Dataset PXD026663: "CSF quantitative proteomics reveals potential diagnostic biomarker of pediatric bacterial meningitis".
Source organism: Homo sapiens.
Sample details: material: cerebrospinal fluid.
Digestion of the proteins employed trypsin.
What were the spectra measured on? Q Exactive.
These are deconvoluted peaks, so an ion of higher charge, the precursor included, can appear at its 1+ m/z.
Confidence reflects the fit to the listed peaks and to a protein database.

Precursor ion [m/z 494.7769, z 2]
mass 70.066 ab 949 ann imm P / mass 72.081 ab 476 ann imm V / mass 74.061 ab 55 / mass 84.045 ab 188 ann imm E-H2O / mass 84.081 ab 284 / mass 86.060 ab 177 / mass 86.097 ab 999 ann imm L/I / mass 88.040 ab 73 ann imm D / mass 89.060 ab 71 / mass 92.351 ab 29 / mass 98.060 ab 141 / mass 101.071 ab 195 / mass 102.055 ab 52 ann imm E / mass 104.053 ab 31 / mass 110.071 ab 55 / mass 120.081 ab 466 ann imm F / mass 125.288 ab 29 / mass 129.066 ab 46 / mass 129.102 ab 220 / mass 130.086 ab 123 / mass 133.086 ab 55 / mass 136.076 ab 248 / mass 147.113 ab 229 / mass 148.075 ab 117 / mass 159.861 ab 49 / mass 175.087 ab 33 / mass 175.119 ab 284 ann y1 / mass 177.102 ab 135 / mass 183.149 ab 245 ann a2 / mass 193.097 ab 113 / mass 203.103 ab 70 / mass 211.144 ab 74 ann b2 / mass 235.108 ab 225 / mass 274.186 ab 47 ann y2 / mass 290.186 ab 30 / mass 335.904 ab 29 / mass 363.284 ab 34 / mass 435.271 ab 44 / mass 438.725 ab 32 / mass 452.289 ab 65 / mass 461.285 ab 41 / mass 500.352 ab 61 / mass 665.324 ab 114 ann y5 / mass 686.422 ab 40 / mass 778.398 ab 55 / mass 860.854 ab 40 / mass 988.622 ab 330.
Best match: PLIDFEVR (tentative, 40%)
Precursor neutral mass: 987.539 Da